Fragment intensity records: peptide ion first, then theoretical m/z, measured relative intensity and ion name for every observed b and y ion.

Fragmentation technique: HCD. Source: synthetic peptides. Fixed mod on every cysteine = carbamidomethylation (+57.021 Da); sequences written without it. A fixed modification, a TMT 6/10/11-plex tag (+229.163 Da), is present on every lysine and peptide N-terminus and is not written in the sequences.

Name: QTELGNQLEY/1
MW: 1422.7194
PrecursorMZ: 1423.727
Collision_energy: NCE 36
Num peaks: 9
358.229 46 b1
459.276 31 b2
588.319 100 b3
701.403 37 b4
758.425 24 b5
872.468 40 b6
1000.526 35 b7
1113.610 8 b8
1242.653 6 b9

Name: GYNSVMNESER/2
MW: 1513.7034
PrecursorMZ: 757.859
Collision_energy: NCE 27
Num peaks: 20
175.119 100 y1
287.192 25 b1
304.162 6 y2
391.194 73 y3
450.255 26 b2
520.236 14 y4
564.298 23 b3
634.279 10 y5
651.330 17 b4
750.398 58 b5
765.320 20 y6
864.388 9 y7
881.439 30 b6
951.420 14 y8
995.482 16 b7
1065.463 16 y9
1124.524 42 b8
1211.556 6 b9
1228.526 10 y10
1340.599 35 b10

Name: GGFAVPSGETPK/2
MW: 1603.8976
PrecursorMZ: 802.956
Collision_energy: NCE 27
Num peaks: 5
473.328 40 y2
562.319 30 b4
574.376 10 y3
661.387 100 b5
944.525 80 y7